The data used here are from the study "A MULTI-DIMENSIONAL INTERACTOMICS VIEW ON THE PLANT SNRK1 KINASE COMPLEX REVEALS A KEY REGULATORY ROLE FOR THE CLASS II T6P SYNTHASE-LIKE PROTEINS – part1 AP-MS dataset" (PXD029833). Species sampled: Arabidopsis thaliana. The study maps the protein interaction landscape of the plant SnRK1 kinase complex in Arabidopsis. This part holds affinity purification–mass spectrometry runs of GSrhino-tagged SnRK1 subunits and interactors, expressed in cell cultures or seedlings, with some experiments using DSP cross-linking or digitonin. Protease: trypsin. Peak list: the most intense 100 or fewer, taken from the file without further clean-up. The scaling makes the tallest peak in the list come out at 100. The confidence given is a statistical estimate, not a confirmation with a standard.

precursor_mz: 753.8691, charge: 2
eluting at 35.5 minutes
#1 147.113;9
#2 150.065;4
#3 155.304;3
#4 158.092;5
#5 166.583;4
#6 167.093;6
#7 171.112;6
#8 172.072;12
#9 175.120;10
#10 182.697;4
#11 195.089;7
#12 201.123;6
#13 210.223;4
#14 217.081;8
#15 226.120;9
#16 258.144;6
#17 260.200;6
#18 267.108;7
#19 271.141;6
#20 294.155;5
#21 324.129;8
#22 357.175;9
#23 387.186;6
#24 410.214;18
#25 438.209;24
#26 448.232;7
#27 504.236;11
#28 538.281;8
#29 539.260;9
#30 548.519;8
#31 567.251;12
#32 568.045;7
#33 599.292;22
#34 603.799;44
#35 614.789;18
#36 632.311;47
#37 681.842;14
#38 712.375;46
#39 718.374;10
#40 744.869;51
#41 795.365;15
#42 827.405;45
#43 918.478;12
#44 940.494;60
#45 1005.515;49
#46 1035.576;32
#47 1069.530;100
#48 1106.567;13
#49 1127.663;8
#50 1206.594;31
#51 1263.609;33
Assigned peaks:
y1 +R: 175.120
y5: 599.292
y6 +L: 712.375
y7 +D: 827.405
y8 +L: 940.494
y9 +E: 1069.530
y10 +H: 1206.594
y10^2: 603.799
y11 +G: 1263.609
y11^2: 632.311
y12^2 +V: 681.842
b5: 438.209
b6 +E: 567.251
b8 +LD: 795.365
y1-NH3: 158.092
b3-H2O: 226.120
a5: 410.214
a6: 539.260
p-H2O^2: 744.869
int. GH-CO: 167.093
int. LG: 171.112
int. GH: 195.089
int. HE: 267.108
int. VGH: 294.155
int. GHE: 324.129
ID: GSVGHELDLGFGYR
ID confidence: 0.99
PTMs: none | Calculated mass: 1505.7263 Da | Mass error: -1.8 ppm | Intensity explained: 70% | Bonds covered: 9 of 13 | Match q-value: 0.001 | Cleavage: one end was not made by the enzyme | Residues whose order the peaks leave open: G1-S2, G10-Y13